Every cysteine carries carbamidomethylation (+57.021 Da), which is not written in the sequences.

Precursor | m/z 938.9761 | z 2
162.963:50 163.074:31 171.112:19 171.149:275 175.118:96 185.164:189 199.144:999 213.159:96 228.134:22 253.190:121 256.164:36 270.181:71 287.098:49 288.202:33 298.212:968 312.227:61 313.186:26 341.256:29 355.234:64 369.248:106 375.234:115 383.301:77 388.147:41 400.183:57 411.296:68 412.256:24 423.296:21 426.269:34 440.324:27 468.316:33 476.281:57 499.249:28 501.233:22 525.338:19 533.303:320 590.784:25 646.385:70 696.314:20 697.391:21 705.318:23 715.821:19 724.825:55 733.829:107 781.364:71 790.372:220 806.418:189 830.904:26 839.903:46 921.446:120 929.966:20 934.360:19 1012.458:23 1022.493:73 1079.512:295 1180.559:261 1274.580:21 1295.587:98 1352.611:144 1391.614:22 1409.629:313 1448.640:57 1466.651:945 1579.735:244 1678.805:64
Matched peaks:
y1 +R: 175.118
y2 +L: 288.202
y3 +S: 375.234
y4 +T: 476.281
y5 +G: 533.303
y6 +I: 646.385
y7 +C: 806.418
y8 +D: 921.446
y9 +T: 1022.493
y10 +G: 1079.512
y11 +T: 1180.559
y11^2+: 590.784
y12 +D: 1295.587
y13 +G: 1352.611
y14 +G: 1409.629
y14^2+: 705.318
y15 +G: 1466.651
y15^2+: 733.829
y16 +I: 1579.735
y16^2+: 790.372
y17 +V: 1678.805
y17^2+: 839.903
b2 +VV: 199.144
b3 +V: 298.212
b4 +I: 411.296
b5 +G: 468.316
b6 +G: 525.338
b8 +GD: 697.391
y14-H2O: 1391.614
y14-H2O^2+: 696.314
y15-H2O: 1448.640
y15-H2O^2+: 724.825
y16-H2O^2+: 781.364
y17-H2O^2+: 830.904
a2: 171.149
a4: 383.301
a5: 440.324
prec-H2O^2+: 929.966
int IG: 171.112
int VI-CO: 185.164
int VI: 213.159
int IGG: 228.134
int VIG: 270.181
int GGGD: 287.098
int VVI: 312.227
int VVIG: 369.248
First choice: VVVIGGGDTGTDCIGTSLR
Estimated probability: 99%
Competing matches: none
Molecular formula: C77H133N23O29S
Calculated mass: 1875.9360 Da
Precursor error: +0.9 ppm
Bond coverage: 17 of 18
Observed mass: 1875.938 Da
Order taken from the database: none

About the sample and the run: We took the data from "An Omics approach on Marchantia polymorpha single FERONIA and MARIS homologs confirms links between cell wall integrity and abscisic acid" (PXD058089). This one is from Marchantia polymorpha. Recorded for this sample: run type: fraction series; material: thallus with rhizoids; pooled conditions: Tak-1, Tak-2, Mpfer-1, Mpmri-1; extract: strong cation exchange fractionation; fraction: SCX fraction 5. Enzymatic digestion was performed using trypsin. The instrument was Q Exactive Plus, and the fragmentation method was HCD.